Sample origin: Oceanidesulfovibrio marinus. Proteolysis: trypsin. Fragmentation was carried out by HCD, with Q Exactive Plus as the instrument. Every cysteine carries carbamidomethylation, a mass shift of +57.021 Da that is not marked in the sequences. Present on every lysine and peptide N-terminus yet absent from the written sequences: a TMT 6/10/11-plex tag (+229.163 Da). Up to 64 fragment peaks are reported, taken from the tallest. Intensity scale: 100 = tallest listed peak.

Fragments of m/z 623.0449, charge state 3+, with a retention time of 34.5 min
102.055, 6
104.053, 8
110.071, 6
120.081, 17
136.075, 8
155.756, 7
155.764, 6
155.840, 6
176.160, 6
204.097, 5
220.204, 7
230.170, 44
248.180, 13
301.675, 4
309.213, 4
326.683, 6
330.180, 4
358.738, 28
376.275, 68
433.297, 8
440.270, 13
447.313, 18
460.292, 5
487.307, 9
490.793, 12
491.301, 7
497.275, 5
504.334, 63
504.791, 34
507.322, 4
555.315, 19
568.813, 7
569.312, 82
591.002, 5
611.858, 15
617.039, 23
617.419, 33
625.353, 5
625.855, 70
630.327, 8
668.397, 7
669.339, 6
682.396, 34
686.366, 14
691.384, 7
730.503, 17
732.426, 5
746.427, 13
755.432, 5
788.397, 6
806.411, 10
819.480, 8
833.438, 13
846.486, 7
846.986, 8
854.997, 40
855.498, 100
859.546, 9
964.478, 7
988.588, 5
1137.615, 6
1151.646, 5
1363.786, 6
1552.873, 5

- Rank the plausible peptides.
  KEYEELLQK
Confidence: 0.99

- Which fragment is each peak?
  102.055 → imm(E)
136.075 → imm(Y)
230.170 → intact tag
309.213 → y3++
358.738 → b2++
376.275 → y1
440.270 → b3++
487.307 → y2-NH3
504.334 → y2
504.791 → b4++
569.312 → b5++
617.039 → prec-H2O+++
617.419 → y3
625.855 → b6++
682.396 → b7++
730.503 → y4
746.427 → b8++
859.546 → y5
988.588 → y6
1137.615 → b5
1151.646 → y7
1363.786 → b7
Further peaks fit a co-eluting peptide: NNVEFMVDDEAK, charge 3, m/z 623.66; its peaks: y2 447.313, b4 686.366, y4 691.384, y5 806.411, b5 833.438, b6 964.478